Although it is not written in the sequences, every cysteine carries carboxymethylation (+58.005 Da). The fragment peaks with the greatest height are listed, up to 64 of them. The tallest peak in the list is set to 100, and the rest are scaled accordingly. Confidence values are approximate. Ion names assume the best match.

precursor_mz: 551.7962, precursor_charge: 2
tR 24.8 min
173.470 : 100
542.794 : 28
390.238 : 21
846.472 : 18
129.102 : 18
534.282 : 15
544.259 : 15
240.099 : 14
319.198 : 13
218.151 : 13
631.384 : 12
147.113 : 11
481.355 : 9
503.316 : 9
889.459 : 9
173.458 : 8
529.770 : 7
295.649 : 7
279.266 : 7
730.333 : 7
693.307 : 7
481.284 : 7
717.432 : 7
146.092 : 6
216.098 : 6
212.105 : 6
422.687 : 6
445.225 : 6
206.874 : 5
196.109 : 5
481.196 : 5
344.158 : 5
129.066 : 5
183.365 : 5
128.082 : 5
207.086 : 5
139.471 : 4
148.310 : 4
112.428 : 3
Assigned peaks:
129.102: y(1)-H2O
147.113: y(1)
218.151: y(2)
240.099: b(2)-NH3
319.198: y(3)
344.158: b(3)
390.238: y(4)
503.316: y(5)
542.794: precursor-H2O 2+
631.384: y(6)
846.472: y(8)
Plausible peptides:
  QQSQQIATAK, 0.99
Mods: none; Monoisotopic mass: 1101.5778 Da; Precursor error: +0.0 ppm; Share of listed intensity explained: 37%; Cleavages seen: 8 of 9; Source protein: Rho GTPase-activating protein 35 (ARHGAP35, Q9NRY4); Position in protein: 265-274; Measured neutral mass: 1101.578 Da; Order taken from the database: none

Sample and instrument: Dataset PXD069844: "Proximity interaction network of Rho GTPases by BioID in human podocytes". Sample species: Homo sapiens. Doxycycline-induced BirA-Rho GTPase, 50 uM biotin 16 h, RIPA lysis, streptavidin pulldown, gel stacking band, trypsin digestion, nanoLC 3 h gradient, Orbitrap Fusion HCD, Mascot search. Sample details: material: immortalized podocytes, streptavidin pulldown; treatment: BioID bait Rac1; genotype: nucleotide-free mutant. Proteolysis: trypsin. Tandem mass spectra were obtained on Orbitrap Fusion.